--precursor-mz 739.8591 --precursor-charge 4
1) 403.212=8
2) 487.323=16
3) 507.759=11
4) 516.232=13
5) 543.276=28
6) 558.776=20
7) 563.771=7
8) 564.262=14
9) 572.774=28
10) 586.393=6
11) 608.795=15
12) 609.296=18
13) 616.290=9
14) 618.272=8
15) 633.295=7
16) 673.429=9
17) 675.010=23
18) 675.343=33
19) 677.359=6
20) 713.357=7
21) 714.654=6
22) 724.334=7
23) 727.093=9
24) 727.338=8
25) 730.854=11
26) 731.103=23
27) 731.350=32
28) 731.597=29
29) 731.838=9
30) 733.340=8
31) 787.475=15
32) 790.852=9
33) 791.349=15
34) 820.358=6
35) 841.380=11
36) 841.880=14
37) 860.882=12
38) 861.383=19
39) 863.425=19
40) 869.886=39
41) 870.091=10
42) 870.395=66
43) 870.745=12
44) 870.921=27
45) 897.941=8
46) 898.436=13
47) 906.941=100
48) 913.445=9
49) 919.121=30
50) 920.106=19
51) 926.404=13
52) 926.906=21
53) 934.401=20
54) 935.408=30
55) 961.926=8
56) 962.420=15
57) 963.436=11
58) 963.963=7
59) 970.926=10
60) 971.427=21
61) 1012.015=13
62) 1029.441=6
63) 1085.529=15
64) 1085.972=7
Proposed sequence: NSFERGENPLSDEQSNHDINSVAGVLK
Chance of being right: 99%
PTMs: none
Formula: C123H194N38O47
Precursor mass error: +3.9 ppm
Matched intensity: 40%
Source protein: SLIT-ROBO Rho GTPase-activating protein 1 (Srgap1, Q91Z69)
Annotated peaks: 906.941 (y17++), 675.343 (y19+++ isotope), 919.121 (y25+++), 572.774 (b10++), 675.010 (y19+++), 971.427 (b17++), 934.401 (b8+), 863.425 (y16++), 487.323 (y5+), 962.420 (b17-H2O++), 787.475 (y8+), 564.262 (b10-NH3++), 1012.015 (y19++), 516.232 (b9++), 898.436 (y17-NH3++), 870.091 (y24+++), 616.290 (b11++), 673.429 (y7+), 897.941 (y17-H2O++), 563.771 (b10-H2O++), 586.393 (y6+), 820.358 (b7+), 677.359 (y13++)

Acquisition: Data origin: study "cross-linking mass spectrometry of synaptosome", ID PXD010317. The sample under study is from Mus musculus. Experimental condition: run type: fraction series; strain: C57BL/6; material: cerebellum; extract: synaptosome fraction; treatment: DSSO cross-linking; fraction: SCX fraction 17. The digest was prepared with trypsin. Fragment spectra were generated by CID and measured on LTQ Orbitrap Elite.